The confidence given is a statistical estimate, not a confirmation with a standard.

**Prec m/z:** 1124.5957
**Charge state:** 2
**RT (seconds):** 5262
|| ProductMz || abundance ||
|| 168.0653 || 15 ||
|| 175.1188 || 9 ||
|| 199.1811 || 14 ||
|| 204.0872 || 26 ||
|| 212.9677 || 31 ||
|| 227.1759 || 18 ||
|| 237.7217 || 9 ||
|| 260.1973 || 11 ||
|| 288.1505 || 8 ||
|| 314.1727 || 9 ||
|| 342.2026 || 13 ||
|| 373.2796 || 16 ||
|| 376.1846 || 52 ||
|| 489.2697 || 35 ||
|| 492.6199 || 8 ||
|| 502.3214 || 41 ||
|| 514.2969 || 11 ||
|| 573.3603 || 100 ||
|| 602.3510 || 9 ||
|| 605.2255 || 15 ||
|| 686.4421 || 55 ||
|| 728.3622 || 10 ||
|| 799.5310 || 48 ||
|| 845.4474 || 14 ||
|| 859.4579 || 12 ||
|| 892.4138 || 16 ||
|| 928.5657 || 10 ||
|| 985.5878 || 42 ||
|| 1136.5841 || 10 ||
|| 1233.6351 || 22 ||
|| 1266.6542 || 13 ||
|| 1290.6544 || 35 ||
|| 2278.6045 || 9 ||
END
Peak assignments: 260.1973 -> y2+, 373.2796 -> y3+, 502.3214 -> y4+, 573.3603 -> y5+, 686.4421 -> y6+, 799.5310 -> y7+, 928.5657 -> y8+, 985.5878 -> y9+, 1136.5841 -> y10+, 1233.6351 -> y11+, 1290.6544 -> y12+, 376.1846 -> b3+, 489.2697 -> b4+, 602.3510 -> b5+, 859.4579 -> b8+, 199.1811 -> internal-IL-CO, 227.1759 -> internal-IL, 314.1727 -> internal-LAE, 342.2026 -> internal-DIL
Best candidate: FDILIADAVGPC[+47.9847]GELLAELLK 0.90
PTMs: trioxidation on C12
Molecular formula: C101H166N22O33S
Precursor mass error: +2.7 ppm
Matched intensity: 74%
Precursor neutral mass: 2247.177 Da
Order taken from the database: F1-I3, A6-A8, L20-K21

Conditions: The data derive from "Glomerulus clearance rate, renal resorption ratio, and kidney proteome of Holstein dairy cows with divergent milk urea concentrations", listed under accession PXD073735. Taxonomy: Bos taurus. The sample: strain: German Holstein; material: kidney cortex and medulla; medium: total mixed ration, 15% crude protein. Protease used: trypsin. Instrument: Q Exactive HF.